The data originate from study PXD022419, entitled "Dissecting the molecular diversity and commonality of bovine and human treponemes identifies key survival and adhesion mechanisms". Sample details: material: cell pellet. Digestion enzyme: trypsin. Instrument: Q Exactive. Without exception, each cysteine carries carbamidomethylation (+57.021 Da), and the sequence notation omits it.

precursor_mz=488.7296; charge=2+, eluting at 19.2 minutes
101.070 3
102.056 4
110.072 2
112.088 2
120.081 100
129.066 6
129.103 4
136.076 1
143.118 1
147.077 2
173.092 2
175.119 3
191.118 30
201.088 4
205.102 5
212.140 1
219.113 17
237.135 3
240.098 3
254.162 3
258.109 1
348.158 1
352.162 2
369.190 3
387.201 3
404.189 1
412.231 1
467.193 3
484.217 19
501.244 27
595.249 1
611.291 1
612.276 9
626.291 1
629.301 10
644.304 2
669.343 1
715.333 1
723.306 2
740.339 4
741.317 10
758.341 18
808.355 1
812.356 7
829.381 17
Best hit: FAEQPRDN
ID confidence: 99%
Alternatives: n/a
Modified residues: none
Formula: C41H61N13O15
Matched intensity: 86%
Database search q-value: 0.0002
From protein: Large ribosomal subunit protein uL16 (rplP, A0AA87NTZ9)
Protein positions: 132-139
Observed mass: 975.445 Da
Stretches of unproven order: R6-N8
Explained peaks:
120.081	imm F
191.118	a2
501.244	y4
484.217	y4-NH3
758.341	y6
829.381	y7
219.113	b2
741.317	y6-NH3
629.301	y5
612.276	y5-NH3
812.356	y7-NH3
201.088	int(AE)
102.056	imm E
740.339	y6-H2O
240.098	int(EQ-H2O)
254.162	int(PR)
369.190	int(PRD)
101.070	imm Q
173.092	int(AE-CO)
112.088	imm R-NH3
404.189	y3
348.158	b3
258.109	int(EQ)
611.291	y5-H2O